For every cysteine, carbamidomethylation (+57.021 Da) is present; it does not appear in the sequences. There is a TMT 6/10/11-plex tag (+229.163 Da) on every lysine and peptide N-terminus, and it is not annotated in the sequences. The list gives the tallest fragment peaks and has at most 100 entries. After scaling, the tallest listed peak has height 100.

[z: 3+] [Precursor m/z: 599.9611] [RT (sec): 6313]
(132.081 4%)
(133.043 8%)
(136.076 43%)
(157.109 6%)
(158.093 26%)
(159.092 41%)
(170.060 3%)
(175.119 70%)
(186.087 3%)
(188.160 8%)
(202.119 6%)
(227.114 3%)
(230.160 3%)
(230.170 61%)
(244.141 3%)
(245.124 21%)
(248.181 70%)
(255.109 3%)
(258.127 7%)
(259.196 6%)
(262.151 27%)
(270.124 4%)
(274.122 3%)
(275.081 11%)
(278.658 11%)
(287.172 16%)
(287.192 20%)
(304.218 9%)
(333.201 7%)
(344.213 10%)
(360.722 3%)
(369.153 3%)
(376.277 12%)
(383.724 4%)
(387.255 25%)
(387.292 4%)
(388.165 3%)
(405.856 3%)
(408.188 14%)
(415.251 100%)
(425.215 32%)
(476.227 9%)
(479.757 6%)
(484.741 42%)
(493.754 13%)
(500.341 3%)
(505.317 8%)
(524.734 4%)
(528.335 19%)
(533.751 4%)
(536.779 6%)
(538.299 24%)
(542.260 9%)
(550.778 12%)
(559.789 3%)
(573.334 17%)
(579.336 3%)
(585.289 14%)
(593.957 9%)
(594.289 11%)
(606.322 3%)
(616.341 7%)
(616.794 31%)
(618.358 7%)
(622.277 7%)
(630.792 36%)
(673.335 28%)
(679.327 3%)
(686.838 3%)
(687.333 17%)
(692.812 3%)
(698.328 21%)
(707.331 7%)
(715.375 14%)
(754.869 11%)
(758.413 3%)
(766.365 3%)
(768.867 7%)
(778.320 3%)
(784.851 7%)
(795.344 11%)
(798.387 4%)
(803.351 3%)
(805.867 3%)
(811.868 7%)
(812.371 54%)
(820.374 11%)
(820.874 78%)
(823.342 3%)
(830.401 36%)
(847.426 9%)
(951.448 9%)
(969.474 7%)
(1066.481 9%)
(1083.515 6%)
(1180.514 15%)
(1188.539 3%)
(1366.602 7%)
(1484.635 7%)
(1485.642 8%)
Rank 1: GQWNDRNCLYSR, 0.99
Formula: C73[13C]4H117N24[15N]O23S
Calculated mass: 1796.8579 Da
Intensity explained: 63%
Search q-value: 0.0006
Measured neutral mass: 1796.861 Da
Residues the ladder does not order: W3-N4
Ions assigned: 175.119 = y1, 262.151 = y2, 425.215 = y3, 538.299 = y4, 698.328 = y5, 812.371 = y6, 484.741 = y7^2, 542.260 = y8^2, 287.192 = b1, 415.251 = b2, 715.375 = b4, 830.401 = b5, 493.754 = b6^2, 550.778 = b7^2, 630.792 = b8^2, 687.333 = b9^2, 768.867 = b10^2, 157.109 = y1-H2O, 158.093 = y1-NH3, 244.141 = y2-H2O, 245.124 = y2-NH3, 408.188 = y3-NH3, 795.344 = y6-NH3, 951.448 = y7-NH3, 476.227 = y7-NH3^2, 1066.481 = y8-NH3, 1180.514 = y9-NH3, 1366.602 = y10-NH3, 969.474 = b6-NH3, 622.277 = b8-NH3^2, 259.196 = a1, 387.255 = a2, 573.334 = a3, 593.957 = prec-H2O^3, 594.289 = prec-NH3^3, 274.122 = int. CL, 275.081 = int. NC, 388.165 = int. NCL, 133.043 = imm C(cam), 136.076 = imm Y, 159.092 = imm W, 230.170 = tag ion

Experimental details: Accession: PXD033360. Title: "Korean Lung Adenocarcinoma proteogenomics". The analysed material came from Homo sapiens. The digest was prepared with trypsin. Note that the data were acquired on Q Exactive with HCD fragmentation.